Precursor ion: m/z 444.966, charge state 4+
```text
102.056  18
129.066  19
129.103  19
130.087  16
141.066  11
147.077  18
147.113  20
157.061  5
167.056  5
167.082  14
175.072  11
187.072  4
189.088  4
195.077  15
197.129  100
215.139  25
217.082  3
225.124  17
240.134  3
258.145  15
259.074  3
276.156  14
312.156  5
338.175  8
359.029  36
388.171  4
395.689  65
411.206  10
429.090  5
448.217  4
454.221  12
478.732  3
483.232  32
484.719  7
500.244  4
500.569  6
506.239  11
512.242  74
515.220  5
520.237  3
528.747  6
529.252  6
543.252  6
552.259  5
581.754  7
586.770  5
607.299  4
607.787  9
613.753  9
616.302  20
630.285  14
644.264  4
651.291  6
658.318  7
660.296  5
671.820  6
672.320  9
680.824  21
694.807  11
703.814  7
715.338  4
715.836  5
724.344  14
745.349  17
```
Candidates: {"ELSSEGIRDDRNEEK": "99%"}
Molecular formula: C70H117N23O31
Share of listed intensity explained: 59%
Bond coverage: 8 of 14
Protein match: Ezrin (EZR, P15311)
Residues: 502-516
Protein's organism: Homo sapiens
Measured neutral mass: 1775.835 Da
Order taken from the database: E1-L2, G6-D9, R11-E13
Peak annotations:
147.11 → y1
276.16 → y2
338.18 → y5^2+
395.69 → y6^2+
616.30 → y10^2+
411.21 → y10^3+
680.82 → y11^2+
454.22 → y11^3+
724.34 → y12^2+
483.23 → y12^3+
512.24 → y13^3+
129.10 → y1-H2O
130.09 → y1-NH3
258.15 → y2-H2O
388.17 → y3-NH3
658.32 → y5-NH3
607.30 → y10-H2O^2+
607.79 → y10-NH3^2+
671.82 → y11-H2O^2+
672.32 → y11-NH3^2+
715.34 → y12-H2O^2+
715.84 → y12-NH3^2+
225.12 → b2-H2O
312.16 → b3-H2O
102.06 → a1
215.14 → a2
147.08 → SS-CO internal
157.06 → SS-H2O internal
175.07 → SS internal
187.07 → EG internal
189.09 → SE-CO internal
217.08 → SE internal
500.24 → IRDD internal
515.22 → DRNE internal

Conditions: The sample comes from Homo sapiens. The sample: material: colorectal tissue, microdissected cells (FFPE); clinical group: adenoma. Method used for fragmentation: HCD.